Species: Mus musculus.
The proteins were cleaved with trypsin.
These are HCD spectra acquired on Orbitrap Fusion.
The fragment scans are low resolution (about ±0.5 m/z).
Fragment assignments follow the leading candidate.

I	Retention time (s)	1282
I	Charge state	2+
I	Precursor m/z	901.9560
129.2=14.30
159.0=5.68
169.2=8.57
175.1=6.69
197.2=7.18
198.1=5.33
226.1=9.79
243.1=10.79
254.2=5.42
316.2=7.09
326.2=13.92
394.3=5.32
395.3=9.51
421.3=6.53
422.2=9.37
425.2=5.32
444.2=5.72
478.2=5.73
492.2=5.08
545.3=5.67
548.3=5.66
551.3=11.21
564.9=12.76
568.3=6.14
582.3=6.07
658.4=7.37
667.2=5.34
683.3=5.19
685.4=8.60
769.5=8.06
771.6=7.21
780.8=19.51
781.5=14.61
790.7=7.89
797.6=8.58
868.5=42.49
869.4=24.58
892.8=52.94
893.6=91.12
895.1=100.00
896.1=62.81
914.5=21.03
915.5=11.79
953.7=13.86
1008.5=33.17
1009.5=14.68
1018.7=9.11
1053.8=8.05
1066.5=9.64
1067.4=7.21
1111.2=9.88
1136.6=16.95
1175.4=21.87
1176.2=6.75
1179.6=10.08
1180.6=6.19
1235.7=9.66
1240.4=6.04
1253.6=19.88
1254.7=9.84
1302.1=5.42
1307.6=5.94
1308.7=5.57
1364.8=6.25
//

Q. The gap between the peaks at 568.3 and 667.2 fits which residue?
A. Spacing 98.9 -> valine (V), residue mass 99.1.

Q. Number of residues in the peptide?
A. A total of 15 residues.

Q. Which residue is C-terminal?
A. Lysine (K)

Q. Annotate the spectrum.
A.
y3 395.3
y8 1008.5
y9 1136.6
y10 1235.7
y11 1364.8
y13++ 780.8
b2 243.1
b5 568.3
b6 667.2
y1-H2O 129.2
y4-H2O 492.2
b2-NH3 226.1
b4-H2O 421.3
b4-NH3 422.2
b5-NH3 551.3
prec-H2O++ 892.8
y8 iso1 1009.5

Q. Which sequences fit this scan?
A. QNPVEVKPHTYDFTK [99%]

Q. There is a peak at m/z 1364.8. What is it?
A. The ion y11 gives the peak at m/z 1364.8; it corresponds to the last 11 residues (EVKPHTYDFTK), charge 1+.

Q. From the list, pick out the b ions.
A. b2, b5 and b6.

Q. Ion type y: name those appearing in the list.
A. y3, y8, y9, y10, y11 and y13.

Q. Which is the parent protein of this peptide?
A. Abnormal spindle-like microcephaly-associated protein homolog (Aspm, Q8CJ27), residues 424 to 438.